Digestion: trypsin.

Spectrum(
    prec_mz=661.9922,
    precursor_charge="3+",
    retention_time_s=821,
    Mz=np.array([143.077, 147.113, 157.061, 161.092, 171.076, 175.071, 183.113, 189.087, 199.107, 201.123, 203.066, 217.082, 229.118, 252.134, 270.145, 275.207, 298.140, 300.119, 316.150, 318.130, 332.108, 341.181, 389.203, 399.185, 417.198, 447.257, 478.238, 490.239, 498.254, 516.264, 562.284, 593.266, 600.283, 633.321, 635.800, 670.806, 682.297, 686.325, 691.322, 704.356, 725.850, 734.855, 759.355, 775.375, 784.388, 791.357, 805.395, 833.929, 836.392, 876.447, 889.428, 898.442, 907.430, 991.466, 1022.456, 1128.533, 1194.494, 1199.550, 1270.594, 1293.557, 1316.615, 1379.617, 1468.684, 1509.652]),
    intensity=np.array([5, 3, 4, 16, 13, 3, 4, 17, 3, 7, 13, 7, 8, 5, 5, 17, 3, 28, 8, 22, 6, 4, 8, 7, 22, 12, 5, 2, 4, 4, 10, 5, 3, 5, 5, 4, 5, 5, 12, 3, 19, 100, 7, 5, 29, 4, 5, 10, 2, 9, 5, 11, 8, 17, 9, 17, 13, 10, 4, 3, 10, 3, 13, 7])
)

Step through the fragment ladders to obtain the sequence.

Charge 3+ and m/z 661.9922 put the neutral mass of the precursor at 1982.955 Da.

The y series is read from the C-terminus and starts from water plus a proton (19.018):
y1 147.113: +128.095 = K
y2 275.207: +128.094 = K
y4 447.257: +172.050 = maybe D + G; order not shown
y5 562.284: +115.027 = possibly D
y6 633.321: +71.037 = A
y7 704.356: +71.035 = A
y8 805.395: +101.039 = T
y9 876.447: +71.052 = A
y10 991.466: +115.019 = D
y11 1128.533: +137.067 = H
y13 1270.594: +142.061 = possibly A + A
y15 1468.684: +198.090 = maybe P + T; order not shown
What is left from the last y ion to MH+: 515.28 = a gap, not read here

The b ions, taken from the N-terminus, build up from a proton (1.007):
b2 189.087: +188.080 = maybe G + M, or S + T; order not shown
b3 318.130: +129.043 = E
b4 417.198: +99.068 = V
b5 516.264: +99.066 = V

The steps fix (188.080 Da)EVV(198.090 Da)(142.061 Da)HDATAA(115.027 Da)(172.050 Da)KK, where a mass stands for residues that they leave open.

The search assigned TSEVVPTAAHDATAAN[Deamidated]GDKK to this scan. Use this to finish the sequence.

TS accounts for the 188.080 gap (calc. 188.080).
PT accounts for the 198.090 gap (calc. 198.100).
AA accounts for the 142.061 gap (calc. 142.074).
N[Deamidated] accounts for the 115.027 gap (calc. 115.027).
GD accounts for the 172.050 gap (calc. 172.048).
Calculated mass 1982.955 Da; observed 1982.955 Da.

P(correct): 0.99
Annotated peaks: 734.855 -> y15^2+ | 784.388 -> y16^2+ | 300.119 -> b3-H2O | 417.198 -> b4 | 318.130 -> b3 | 725.850 -> y15-H2O^2+ | 275.207 -> y2 | 1128.533 -> y11 | 991.466 -> y10 | 189.087 -> b2 | 161.092 -> a2 | 171.076 -> b2-H2O | 1468.684 -> y15 | 447.257 -> y4 | 898.442 -> y18^2+ | 562.284 -> y5 | 1199.550 -> y12 | 833.929 -> y17^2+ | 876.447 -> y9 | 229.118 -> internal-EV | 316.150 -> internal-SEV | 389.203 -> a4 | 201.123 -> internal-EV-CO | 217.082 -> internal-SE | 399.185 -> b4-H2O | 686.325 -> y14^2+ | 805.395 -> y8 | 633.321 -> y6 | 478.238 -> internal-PTAAH | 889.428 -> y18-H2O^2+ | 593.266 -> internal-PTAAHD | 270.145 -> internal-PTA | 635.800 -> y13^2+ | 775.375 -> y16-H2O^2+ | 252.134 -> internal-PTA-H2O | 341.181 -> internal-PTAA | 1270.594 -> y13 | 516.264 -> b5 | 498.254 -> b5-H2O | 298.140 -> internal-SEV-H2O | 147.113 -> y1 | 600.283 -> y12^2+ | 704.356 -> y7 | 199.107 -> internal-PT